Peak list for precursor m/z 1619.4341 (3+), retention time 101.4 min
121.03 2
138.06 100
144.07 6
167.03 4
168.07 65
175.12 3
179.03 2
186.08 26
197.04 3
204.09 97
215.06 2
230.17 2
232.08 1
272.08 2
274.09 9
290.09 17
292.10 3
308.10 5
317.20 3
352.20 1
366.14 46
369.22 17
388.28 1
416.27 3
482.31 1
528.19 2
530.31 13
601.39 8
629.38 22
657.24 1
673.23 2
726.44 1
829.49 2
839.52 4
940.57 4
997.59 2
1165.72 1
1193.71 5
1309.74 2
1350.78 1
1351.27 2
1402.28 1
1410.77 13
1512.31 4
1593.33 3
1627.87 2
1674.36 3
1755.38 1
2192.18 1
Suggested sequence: unknown
Observed mass: 4855.280 Da

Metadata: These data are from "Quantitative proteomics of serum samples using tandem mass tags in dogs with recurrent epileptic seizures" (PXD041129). The sample was sourced from Canis lupus. Sample conditions: material: serum. The protease used was trypsin. Mass spectrometer used: Q Exactive.